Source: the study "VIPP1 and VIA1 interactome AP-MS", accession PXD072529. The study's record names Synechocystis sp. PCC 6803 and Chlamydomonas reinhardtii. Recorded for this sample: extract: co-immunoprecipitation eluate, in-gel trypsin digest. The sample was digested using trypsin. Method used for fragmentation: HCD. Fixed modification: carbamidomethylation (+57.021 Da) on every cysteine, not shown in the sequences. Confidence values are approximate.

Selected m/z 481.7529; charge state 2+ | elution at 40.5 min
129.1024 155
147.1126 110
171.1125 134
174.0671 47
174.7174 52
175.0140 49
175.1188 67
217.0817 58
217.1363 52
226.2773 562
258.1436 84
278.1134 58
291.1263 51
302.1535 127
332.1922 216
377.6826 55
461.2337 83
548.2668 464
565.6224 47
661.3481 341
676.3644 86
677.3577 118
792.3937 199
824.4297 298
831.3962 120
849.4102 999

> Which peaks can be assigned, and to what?
129.1024	y(1)-H2O
147.1126	y(1)
171.1125	b(2)
217.0817	int(SE)
258.1436	y(2)-NH3
302.1535	b(3)
332.1922	y(3)
461.2337	y(4)
548.2668	y(5)
661.3481	y(6)
792.3937	y(7)
831.3962	y(8)-H2O
849.4102	y(8)

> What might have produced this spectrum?
IGMLSEGQK
Estimated confidence: very strong
Also possible: none in contention

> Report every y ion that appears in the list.
y1, y3, y4, y5, y6, y7 and y8.

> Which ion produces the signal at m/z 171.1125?
That peak, m/z 171.1125, is b(2): the first 2 residues (IG), charge 1+.

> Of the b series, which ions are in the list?
b2 and b3.

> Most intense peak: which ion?
Identity of m/z 849.4102: y(8) - the last 8 residues (GMLSEGQK), charge 1+.